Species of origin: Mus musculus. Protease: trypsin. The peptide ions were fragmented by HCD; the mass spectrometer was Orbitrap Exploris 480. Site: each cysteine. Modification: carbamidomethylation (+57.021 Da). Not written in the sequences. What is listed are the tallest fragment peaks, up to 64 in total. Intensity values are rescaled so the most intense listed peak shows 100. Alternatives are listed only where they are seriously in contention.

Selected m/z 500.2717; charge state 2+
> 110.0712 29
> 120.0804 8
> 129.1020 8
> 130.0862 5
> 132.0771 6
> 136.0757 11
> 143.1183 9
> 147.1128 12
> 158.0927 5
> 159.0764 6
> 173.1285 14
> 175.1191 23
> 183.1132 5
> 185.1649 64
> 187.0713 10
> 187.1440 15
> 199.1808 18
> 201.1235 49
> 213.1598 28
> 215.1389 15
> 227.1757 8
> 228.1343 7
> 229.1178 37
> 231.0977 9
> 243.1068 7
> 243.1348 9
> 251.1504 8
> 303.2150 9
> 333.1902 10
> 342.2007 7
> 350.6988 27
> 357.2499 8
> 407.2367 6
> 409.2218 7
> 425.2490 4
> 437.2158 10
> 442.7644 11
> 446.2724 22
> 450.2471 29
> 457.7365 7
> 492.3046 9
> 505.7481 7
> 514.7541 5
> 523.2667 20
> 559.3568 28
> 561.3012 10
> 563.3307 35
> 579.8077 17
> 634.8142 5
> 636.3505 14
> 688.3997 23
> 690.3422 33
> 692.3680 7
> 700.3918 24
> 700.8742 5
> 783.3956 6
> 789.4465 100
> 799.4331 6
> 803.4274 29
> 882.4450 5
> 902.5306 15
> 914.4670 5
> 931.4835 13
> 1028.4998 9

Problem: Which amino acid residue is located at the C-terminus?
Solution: R, arginine.

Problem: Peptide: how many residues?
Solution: 9 residues in total.

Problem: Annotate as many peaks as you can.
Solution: y5 = 563.3307, immonium H = 110.0712, y4 = 450.2471, y6++ = 350.6988, y6 = 700.3918, y1 = 175.1191, y8++ = 442.7644, b2 = 187.0713, b4 = 437.2158, immonium F = 120.0804, a4 = 409.2218, y7++ = 407.2367, a2 = 159.0764, y1-NH3 = 158.0927

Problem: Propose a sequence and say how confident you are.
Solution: DALHLGFAR - 0.99
Looks chimeric with: VELLNQLEEEKR, charge 3, m/z 500.61; its peaks: b2 = 229.1178, y2 = 303.2150, b3 = 342.2007, y4 = 561.3012, y5 = 690.3422, y6 = 803.4274, y7 = 931.4835